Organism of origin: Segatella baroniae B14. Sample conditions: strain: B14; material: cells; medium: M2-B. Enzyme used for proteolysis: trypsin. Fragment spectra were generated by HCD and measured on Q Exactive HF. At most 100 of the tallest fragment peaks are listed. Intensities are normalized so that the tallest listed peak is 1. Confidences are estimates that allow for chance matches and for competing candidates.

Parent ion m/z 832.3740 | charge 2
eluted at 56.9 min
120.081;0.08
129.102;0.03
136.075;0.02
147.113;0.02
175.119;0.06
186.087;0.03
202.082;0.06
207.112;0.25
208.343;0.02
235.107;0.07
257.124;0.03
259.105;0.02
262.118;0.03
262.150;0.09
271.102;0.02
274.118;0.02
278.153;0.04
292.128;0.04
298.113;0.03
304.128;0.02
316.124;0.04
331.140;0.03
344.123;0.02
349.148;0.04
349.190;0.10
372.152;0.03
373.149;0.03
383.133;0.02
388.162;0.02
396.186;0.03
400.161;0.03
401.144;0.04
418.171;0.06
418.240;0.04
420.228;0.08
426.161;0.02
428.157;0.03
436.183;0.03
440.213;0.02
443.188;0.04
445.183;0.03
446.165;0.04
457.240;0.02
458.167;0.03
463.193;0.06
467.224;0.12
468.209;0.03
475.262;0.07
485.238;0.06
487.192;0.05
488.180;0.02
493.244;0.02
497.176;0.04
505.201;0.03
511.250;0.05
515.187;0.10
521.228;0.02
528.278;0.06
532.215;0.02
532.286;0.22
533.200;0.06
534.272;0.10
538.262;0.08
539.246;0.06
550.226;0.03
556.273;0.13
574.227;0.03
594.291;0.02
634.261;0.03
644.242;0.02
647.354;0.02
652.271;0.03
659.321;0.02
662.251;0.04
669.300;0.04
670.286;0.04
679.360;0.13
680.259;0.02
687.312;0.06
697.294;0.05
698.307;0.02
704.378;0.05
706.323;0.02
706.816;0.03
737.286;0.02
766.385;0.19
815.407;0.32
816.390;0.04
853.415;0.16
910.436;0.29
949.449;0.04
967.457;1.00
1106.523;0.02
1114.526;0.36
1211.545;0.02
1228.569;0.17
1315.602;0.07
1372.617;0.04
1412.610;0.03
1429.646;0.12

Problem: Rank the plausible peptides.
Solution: {"SFGGSNFGGSSFGGGVSR": 0.99}

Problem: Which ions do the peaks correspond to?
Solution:
- y11, 967.457
- y12, 1114.526
- y10, 910.436
- a2, 207.112
- y6, 532.286
- y8, 766.385
- y13, 1228.569
- y9, 853.415
- y16, 1429.646
- y2, 262.150
- imm(F), 120.081
- b2, 235.107
- y14, 1315.602
- y5, 475.262
- b5-H2O, 418.171
- b6-NH3, 533.200
- int. SN, 202.082
- y1, 175.119
- b7, 697.294
- y11-H2O, 949.449
- b3, 292.128
- b4, 349.148
- y15, 1372.617
- y4, 418.240
- a7, 669.300
- int. GGSN, 316.124
- b6, 550.226
- y16-NH3²⁺, 706.816
- b4-H2O, 331.140
- int. NF, 262.118
- b5, 436.183
- y16-NH3, 1412.610
- b6-H2O, 532.215
- b8-NH3, 737.286
- b7-NH3, 680.259
- int. GSN, 259.105
- y13-NH3, 1211.545
- b3-H2O, 274.118
- y16-H2O²⁺, 706.323

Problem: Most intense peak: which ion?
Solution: For m/z 967.457, the assignment is y11: the last 11 residues (GGSSFGGGVSR), charge 1+.

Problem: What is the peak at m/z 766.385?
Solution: The peak at m/z 766.385 comes from y8, that is, the last 8 residues (SFGGGVSR), charge 1+.